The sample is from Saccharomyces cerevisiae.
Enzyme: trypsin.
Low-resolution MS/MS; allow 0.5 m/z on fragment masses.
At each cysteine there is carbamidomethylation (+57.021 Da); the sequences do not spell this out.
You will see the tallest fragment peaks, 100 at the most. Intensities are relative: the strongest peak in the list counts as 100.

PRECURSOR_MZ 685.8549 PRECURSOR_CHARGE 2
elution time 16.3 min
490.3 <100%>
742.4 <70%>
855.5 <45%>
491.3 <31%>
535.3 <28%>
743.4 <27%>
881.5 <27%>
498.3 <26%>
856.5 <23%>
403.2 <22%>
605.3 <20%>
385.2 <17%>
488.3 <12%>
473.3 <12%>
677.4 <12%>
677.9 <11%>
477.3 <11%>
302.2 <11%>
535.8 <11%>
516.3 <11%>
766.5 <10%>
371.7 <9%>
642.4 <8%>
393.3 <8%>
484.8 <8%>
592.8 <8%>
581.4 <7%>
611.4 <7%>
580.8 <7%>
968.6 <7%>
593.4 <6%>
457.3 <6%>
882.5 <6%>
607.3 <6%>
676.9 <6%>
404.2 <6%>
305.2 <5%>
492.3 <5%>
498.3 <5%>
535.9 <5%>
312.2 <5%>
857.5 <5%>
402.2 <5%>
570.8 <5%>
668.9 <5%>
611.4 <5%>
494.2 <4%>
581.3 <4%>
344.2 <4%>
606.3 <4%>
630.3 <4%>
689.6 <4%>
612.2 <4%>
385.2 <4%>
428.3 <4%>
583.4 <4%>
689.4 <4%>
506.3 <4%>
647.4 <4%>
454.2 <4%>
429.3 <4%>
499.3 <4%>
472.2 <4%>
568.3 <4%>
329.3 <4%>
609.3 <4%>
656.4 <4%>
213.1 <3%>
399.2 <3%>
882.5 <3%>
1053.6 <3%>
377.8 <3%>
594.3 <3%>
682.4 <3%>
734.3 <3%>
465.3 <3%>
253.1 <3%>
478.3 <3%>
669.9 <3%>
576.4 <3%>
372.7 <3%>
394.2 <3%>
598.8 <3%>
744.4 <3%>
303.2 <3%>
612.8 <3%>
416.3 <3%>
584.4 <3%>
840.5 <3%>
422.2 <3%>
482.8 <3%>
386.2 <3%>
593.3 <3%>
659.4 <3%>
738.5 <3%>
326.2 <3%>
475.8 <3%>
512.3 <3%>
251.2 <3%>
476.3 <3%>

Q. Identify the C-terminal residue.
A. Arginine (R)

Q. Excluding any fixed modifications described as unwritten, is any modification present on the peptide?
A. Modifications to report: none.

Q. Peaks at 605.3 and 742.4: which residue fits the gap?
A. With a residue mass of 137.1, histidine (H) matches the gap of 137.1.

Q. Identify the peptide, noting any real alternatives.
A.
- SVDTILHDPAFR (confidence 0.99)

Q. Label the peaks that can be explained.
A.
302.2: b3
305.2: y2-NH3
371.7: y6++
385.2: b4-H2O
386.2: b4-H2O M+1
393.3: y3
394.2: y3 M+1
403.2: b4
404.2: b4 M+1
473.3: y4-NH3
488.3: a5
490.3: y4
491.3: y4 M+1
498.3: b5-H2O
499.3: b5-H2O M+1
516.3: b5
535.3: y9++
605.3: y5
606.3: y5 M+1
611.4: b6-H2O
642.4: y11++
742.4: y6
743.4: y6 M+1
766.5: b7
855.5: y7
856.5: y7 M+1
881.5: b8
882.5: b8 M+1
968.6: y8

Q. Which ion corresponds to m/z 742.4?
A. The m/z 742.4 peak is y6, meaning the last 6 residues (HDPAFR), charge 1+.

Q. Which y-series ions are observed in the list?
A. y3, y4, y5, y6, y7, y8, y9 and y11.